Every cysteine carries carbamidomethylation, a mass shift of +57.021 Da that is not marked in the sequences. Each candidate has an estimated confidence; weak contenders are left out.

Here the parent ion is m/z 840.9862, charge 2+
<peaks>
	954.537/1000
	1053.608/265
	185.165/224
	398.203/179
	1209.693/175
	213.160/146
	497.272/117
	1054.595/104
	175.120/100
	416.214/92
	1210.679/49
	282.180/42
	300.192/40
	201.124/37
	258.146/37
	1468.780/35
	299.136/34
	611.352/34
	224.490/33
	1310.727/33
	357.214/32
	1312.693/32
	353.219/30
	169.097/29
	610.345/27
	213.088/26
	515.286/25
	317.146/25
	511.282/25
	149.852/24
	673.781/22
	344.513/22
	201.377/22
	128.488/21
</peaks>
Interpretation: VISATGVVPVVNQIER
Conf.: fairly high, 90%
PTMs: none
Theoretical neutral mass: 1679.9570 Da
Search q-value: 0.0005
Neutral mass: 1679.958 Da
Order taken from the database: V1-I2, A4-T5, G6-V7, P9-E15
Assignments: 175.120 (y(1) +R); 954.537 (y(8)); 1053.608 (y(9) +V); 1209.693 (y(11) +GV); 213.160 (b(2) +VI); 300.192 (b(3) +S); 282.180 (b(3)-H2O); 353.219 (b(4)-H2O); 511.282 (b(6)-H2O); 185.165 (a(2)); 201.124 (internal IS); 258.146 (internal TGV); 317.146 (internal SATG); 357.214 (internal TGVV)

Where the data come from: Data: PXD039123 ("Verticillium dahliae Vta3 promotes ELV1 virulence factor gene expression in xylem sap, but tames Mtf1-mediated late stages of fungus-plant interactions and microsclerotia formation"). Derived from Verticillium dahliae JR2. Protease used: trypsin. The instrument in this experiment was Q Exactive HF. Charge deconvolution was applied to those fragments whose charge was readable.